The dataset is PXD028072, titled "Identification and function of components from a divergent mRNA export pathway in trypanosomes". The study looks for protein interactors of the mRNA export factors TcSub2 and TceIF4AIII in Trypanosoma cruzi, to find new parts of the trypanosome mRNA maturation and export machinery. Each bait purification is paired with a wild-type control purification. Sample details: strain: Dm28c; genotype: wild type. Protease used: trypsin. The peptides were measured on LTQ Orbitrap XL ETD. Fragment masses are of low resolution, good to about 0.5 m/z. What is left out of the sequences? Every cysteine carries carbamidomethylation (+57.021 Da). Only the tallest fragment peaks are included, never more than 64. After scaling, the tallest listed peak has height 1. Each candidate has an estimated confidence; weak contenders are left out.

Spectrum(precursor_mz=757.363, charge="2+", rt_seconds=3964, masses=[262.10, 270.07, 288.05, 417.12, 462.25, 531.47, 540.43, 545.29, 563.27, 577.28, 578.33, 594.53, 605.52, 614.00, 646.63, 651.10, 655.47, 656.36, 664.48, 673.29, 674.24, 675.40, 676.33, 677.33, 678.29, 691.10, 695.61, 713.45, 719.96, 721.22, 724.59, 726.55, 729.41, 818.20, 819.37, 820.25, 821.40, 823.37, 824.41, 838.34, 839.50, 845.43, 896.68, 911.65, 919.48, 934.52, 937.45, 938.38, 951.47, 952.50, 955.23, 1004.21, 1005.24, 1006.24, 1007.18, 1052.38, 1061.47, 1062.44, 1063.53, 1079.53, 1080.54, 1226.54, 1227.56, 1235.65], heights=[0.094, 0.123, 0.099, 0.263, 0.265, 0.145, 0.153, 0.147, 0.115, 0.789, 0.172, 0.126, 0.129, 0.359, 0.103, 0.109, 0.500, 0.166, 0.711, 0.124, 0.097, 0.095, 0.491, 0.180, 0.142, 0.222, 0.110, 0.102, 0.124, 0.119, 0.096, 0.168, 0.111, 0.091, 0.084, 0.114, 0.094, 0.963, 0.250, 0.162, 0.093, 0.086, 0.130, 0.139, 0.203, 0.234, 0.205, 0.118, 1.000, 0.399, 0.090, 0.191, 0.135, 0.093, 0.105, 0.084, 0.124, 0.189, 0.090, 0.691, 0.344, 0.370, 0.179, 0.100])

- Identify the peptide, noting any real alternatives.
  DATFQQFVDSIDK
Assignment confidence: high

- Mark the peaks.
  951.47: y8; 823.37: y7; 577.28: y5; 664.48: y11++; 1079.53: y9; 655.47: y11-H2O++; 676.33: y6; 952.50: y8 isotope; 1226.54: y10; 614.00: y10++; 1080.54: y9 isotope; 462.25: y4; 417.12: b4-H2O; 824.41: y7 isotope; 937.45: b8; 919.48: b8-H2O; 677.33: y6 isotope; 1227.56: y10 isotope; 578.33: y5 isotope; 838.34: b7; 540.43: y9++; 545.29: b5-H2O; 1061.47: y9-H2O; 673.29: b6-H2O; 270.07: b3-H2O; 938.38: b8 isotope; 563.27: b5; 820.25: b7-H2O; 288.05: b3; 262.10: y2; 839.50: b7 isotope; 1052.38: b9

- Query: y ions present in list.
  y2, y4, y5, y6, y7, y8, y9, y10 and y11.

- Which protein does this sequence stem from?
  Putative cofilin/actin depolymerizing factor (C3747_47g521c, A0A2V2X2I5), residues 46 to 58; the same sequence is also encoded elsewhere (other genes: 1).